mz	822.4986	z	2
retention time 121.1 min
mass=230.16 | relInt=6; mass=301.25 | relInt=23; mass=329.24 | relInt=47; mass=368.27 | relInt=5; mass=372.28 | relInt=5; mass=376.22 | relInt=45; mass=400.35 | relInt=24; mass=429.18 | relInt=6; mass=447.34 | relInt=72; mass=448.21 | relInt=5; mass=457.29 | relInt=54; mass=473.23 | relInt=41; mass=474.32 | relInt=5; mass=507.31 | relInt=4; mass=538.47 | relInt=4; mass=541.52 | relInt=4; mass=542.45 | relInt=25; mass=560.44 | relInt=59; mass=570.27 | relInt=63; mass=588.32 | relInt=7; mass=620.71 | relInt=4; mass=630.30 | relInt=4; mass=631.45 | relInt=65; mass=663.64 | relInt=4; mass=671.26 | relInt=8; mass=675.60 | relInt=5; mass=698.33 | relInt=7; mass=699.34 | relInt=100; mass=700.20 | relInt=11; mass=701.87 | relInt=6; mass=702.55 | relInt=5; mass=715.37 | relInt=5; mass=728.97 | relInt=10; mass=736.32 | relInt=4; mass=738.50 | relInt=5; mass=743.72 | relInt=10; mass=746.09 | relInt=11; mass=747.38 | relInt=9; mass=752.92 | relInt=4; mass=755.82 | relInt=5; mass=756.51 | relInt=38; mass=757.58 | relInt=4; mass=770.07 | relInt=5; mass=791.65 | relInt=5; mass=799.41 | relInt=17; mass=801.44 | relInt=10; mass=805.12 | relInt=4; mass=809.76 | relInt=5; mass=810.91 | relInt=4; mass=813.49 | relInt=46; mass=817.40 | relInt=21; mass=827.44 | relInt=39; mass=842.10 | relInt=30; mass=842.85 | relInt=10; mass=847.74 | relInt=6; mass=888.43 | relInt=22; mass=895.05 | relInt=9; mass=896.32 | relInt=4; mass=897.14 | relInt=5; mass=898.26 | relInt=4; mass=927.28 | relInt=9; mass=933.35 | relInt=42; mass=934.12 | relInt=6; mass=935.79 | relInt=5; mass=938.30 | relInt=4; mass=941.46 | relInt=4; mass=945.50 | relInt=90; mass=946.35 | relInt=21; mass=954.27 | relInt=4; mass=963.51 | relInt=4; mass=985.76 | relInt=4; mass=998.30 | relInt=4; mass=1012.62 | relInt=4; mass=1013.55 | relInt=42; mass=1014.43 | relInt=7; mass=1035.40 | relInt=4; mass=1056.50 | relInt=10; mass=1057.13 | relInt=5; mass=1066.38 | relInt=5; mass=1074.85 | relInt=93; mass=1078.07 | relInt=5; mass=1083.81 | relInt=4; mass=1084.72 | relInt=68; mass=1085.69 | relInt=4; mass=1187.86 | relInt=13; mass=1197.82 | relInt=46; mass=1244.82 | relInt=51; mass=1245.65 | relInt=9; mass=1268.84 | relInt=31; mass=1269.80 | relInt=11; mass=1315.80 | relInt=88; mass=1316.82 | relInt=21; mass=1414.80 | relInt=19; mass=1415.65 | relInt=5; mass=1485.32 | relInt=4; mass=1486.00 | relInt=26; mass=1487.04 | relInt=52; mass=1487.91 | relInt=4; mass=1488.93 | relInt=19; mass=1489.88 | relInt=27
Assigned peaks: 699.34 is b5 | 1074.85 is y8 | 945.50 is y7 | 1315.80 is y11 | 447.34 is y2 | 1084.72 is b9 | 631.45 is y4 | 570.27 is b4 | 560.44 is y3 | 457.29 is b3 | 1244.82 is y10 | 329.24 is b1 | 1197.82 is b10 | 813.49 is precursor-18^2 | 376.22 is y1 | 1013.55 is b8 | 473.23 is y7^2 | 827.44 is b7 | 756.51 is b6 | 1268.84 is b11 | 542.45 is a4 or y3-18 | 400.35 is b2 | 301.25 is a1 | 888.43 is y6 | 817.40 is y5 | 946.35 is y7 13C | 1316.82 is y11 13C | 799.41 is y5-18 or a7 | 1187.86 is y9 | 700.20 is b5 13C | 1269.80 is b11 13C | 1056.50 is y8-18 or a9 | 1245.65 is y10 13C | 1014.43 is b8 13C | 372.28 is a2 | 738.50 is b6-18 | 448.21 is y2 13C | 757.58 is b6 13C | 1085.69 is b9 13C
Candidate: (tmt)-VAGIEGAWAIAK(tmt)
Confidence: 0.99
Modifications: a TMT 6/10/11-plex tag on the N-terminus and a TMT 6/10/11-plex tag on K12 | Chemical formula: C71[13C]8H128N16[15N]2O19 | Theoretical neutral mass: 1642.9812 Da | Error: +0.9 ppm | Intensity explained: 74% | Backbone bonds with an ion: 11 of 11 | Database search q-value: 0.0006 | Source protein: Cysteine proteinase 3 (PAPYR_4422, A0ABQ8UKC4) | Organism: Paratrimastix pyriformis | Neutral mass: 1642.983 Da | Stretches of unproven order: none

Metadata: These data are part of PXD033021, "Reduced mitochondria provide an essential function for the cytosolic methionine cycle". Source species: Paratrimastix pyriformis. Digestion: trypsin. Instrument = Orbitrap Fusion; fragmentation = CID. Fragment tolerance: 0.5 m/z.